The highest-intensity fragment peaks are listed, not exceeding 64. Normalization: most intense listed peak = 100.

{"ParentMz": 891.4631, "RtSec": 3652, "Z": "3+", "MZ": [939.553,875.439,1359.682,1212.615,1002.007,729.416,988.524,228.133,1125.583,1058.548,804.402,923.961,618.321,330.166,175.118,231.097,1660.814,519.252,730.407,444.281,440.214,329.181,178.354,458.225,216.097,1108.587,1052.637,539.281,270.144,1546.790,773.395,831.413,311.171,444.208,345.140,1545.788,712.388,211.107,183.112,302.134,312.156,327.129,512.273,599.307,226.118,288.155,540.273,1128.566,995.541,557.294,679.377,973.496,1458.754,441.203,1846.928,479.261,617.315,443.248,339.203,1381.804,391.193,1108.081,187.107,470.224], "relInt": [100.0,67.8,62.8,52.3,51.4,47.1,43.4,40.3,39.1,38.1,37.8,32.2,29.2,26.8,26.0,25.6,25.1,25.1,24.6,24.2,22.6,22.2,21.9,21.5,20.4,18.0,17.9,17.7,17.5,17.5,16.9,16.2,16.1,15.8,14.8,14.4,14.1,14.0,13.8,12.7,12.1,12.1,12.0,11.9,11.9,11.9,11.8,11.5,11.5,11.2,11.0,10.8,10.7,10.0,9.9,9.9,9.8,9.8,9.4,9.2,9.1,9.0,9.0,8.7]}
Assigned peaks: y1 175.118; y3 391.193; y4 519.252; y5 618.321; y6 804.402; y7 875.439; y8 988.524; y9 1125.583; y10 1212.615; y11 1359.682; y12 1458.754; y13 1545.788; y13++ 773.395; y14 1660.814; y16 1846.928; y16++ 923.961; y17++ 973.496; y18++ 1002.007; y19++ 1058.548; y20++ 1108.081; b2 228.133; b3 329.181; b4 458.225; b5 557.294; b2-NH3 211.107; b3-H2O 311.171; b3-NH3 312.156; b4-H2O 440.214; b4-NH3 441.203; b5-H2O 539.281; b5-NH3 540.273; b10-NH3 995.541; int. VS 187.107; int. NT 216.097; int. TE 231.097; int. SVD 302.134; int. NTE-H2O 327.129; int. TEV 330.166; int. NTE 345.140; int. TEVL 443.248; int. NTEV 444.208; y20++ isotope 1108.587; y13 isotope 1546.790
ID: LNTEVLGVSVDSVFSHLAWVQTDR
Estimated confidence: very strong, 99%
Close rivals: n/a
Elemental formula: C119H186N32O38
Monoisotopic mass: 2671.3606 Da
Share of listed intensity explained: 71%
Bond coverage: 20 of 23
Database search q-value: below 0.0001

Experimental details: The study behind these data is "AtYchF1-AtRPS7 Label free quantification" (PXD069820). The sample was obtained from Arabidopsis thaliana. Experimental condition: material: whole seedlings; time: 11 days old. Enzyme used for proteolysis: trypsin. Instrument: Orbitrap Fusion Lumos; fragmentation: HCD.